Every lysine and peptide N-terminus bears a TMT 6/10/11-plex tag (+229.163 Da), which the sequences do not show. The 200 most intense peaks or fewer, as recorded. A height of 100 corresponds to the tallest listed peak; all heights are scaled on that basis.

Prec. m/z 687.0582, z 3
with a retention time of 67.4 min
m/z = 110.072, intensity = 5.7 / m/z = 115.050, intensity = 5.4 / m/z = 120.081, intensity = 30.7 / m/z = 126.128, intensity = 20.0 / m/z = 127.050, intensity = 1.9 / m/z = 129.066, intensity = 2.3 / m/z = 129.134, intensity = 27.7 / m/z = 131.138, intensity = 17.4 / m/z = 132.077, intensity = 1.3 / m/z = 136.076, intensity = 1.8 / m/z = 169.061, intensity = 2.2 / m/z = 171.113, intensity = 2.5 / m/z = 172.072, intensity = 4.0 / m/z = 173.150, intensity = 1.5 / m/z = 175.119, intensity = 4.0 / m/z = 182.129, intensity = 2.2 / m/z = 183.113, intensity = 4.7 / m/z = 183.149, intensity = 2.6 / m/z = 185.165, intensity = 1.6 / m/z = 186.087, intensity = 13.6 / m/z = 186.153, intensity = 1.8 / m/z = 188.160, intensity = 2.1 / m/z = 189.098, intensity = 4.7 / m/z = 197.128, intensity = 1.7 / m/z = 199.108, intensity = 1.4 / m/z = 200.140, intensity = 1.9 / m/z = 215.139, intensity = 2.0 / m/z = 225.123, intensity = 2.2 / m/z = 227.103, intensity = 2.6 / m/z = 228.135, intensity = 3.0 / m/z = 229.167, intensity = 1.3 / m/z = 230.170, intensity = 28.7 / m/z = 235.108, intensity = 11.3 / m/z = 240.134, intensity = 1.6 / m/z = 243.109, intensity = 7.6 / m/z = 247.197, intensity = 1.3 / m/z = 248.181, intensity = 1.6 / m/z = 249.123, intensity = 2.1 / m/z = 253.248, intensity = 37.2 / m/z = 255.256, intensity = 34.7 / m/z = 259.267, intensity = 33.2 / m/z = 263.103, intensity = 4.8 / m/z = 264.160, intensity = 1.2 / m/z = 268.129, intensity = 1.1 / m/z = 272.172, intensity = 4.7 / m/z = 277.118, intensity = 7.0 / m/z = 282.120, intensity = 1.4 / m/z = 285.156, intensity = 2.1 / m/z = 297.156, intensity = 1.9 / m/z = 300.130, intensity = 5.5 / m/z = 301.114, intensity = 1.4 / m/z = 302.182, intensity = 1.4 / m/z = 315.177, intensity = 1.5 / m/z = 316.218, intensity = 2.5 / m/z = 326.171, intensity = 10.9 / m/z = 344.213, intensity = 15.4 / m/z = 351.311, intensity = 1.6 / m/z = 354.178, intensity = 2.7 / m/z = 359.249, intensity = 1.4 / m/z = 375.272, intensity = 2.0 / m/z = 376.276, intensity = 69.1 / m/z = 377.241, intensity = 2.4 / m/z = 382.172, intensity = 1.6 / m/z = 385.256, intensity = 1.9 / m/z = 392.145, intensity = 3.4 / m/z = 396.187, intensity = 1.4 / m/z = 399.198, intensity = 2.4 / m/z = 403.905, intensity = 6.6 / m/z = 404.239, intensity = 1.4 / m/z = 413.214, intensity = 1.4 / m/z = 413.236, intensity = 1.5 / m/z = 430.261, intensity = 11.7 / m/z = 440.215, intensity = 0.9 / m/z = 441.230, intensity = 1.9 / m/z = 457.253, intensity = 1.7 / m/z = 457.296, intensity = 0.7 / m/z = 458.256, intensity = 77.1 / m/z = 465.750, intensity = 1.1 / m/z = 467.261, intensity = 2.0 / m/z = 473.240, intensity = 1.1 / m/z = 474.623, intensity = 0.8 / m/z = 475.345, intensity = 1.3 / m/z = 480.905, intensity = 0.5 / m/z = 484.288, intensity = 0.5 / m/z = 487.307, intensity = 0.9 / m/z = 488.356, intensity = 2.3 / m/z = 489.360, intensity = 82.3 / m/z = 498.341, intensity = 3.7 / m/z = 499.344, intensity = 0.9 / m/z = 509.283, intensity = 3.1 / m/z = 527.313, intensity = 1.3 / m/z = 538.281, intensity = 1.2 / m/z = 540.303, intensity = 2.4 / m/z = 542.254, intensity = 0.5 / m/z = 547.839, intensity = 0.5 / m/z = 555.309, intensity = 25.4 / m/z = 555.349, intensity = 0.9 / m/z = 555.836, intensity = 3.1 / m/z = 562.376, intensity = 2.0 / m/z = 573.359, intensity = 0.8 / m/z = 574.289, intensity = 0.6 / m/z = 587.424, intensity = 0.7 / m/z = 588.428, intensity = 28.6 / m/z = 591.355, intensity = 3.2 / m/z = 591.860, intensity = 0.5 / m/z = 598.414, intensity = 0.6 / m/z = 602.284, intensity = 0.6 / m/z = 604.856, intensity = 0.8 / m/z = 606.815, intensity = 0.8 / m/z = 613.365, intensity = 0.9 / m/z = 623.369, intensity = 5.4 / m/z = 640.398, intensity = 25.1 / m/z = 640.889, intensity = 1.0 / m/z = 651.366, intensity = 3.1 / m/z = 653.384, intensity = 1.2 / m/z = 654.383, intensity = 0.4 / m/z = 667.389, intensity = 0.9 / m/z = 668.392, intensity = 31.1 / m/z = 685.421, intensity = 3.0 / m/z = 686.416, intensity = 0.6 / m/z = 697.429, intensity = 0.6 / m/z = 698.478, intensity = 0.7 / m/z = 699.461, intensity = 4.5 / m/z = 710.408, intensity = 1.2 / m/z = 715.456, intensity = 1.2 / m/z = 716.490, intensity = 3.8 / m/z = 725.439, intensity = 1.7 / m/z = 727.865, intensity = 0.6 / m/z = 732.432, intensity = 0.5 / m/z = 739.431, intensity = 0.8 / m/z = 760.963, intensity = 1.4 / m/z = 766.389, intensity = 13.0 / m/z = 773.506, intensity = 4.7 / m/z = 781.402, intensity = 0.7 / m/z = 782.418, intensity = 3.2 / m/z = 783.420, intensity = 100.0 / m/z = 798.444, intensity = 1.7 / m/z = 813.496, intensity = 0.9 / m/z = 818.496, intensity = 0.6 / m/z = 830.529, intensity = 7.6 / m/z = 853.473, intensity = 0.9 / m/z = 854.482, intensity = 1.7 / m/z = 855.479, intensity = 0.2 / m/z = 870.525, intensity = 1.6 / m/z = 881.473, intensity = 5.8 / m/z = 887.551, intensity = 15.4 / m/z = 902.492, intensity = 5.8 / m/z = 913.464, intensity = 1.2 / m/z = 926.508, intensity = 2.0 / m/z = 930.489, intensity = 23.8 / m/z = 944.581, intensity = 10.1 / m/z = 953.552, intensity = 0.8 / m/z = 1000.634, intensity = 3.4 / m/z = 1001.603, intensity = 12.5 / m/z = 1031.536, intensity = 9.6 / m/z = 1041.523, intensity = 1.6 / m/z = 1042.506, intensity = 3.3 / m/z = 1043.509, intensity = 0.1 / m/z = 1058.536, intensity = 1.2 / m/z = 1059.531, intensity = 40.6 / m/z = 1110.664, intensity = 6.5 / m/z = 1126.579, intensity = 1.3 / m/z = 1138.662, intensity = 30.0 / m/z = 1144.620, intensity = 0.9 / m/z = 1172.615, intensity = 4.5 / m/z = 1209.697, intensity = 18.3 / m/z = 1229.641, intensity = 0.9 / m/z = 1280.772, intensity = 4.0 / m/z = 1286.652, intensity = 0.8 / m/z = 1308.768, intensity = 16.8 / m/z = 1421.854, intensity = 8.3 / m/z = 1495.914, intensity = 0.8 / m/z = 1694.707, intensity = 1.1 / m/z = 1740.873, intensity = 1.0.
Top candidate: NNPIDFELGGGQVIK, 99%
Modifications: only the fixed ones; Molecular formula: C87[13C]8H153N21[15N]2O27; Error: +0.6 ppm; Explained intensity: 68%; Cleavages seen: 14 of 14; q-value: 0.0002; Protein: peptidylprolyl isomerase (KIW84_046115, A0A9D4XL02); Residues: 108-122
What each peak is: 376.276 y1, 489.360 y2, 588.428 y3, 716.490 y4, 773.506 y5, 830.529 y6, 887.551 y7, 1000.634 y8, 344.213 b1, 458.256 b2, 555.309 b3, 668.392 b4, 783.420 b5, 930.489 b6, 1059.531 b7, 1172.615 b8, 1229.641 b9, 1286.652 b10, 359.249 y1-NH3, 698.478 y4-H2O, 699.461 y4-NH3, 813.496 y6-NH3, 870.525 y7-NH3, 441.230 b2-NH3, 538.281 b3-NH3, 651.366 b4-NH3, 766.389 b5-NH3, 913.464 b6-NH3, 1041.523 b7-H2O, 1042.506 b7-NH3, 316.218 a1, 430.261 a2, 527.313 a3, 640.398 a4, 902.492 a6, 1031.536 a7, 1144.620 a8, 115.050 GG internal, 171.113 LG internal, 172.072 GGG internal, 186.087 GQ internal, 200.140 QV-CO internal, 228.135 QV internal, 235.108 DF-CO internal, 243.109 GGQ internal, 249.123 FE-CO internal, 263.103 DF internal, 277.118 FE internal, 285.156 GQV internal, 300.130 GGGQ internal, 326.171 PID internal, 392.145 DFE internal, 440.215 NPID internal, 473.240 PIDF internal, 602.284 PIDFE internal, 120.081 immonium F, 230.170 whole tag, 126.128 reporter, 129.134 reporter, 131.138 reporter, 1043.509 b7-NH3 isotope

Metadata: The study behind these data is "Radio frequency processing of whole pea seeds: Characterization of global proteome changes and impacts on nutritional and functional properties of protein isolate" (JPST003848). Species sampled: Lathyrus oleraceus subsp. oleraceus. Sample conditions: material: seed protein isolate. Digestion of the proteins employed trypsin. Instrument used: Q Exactive.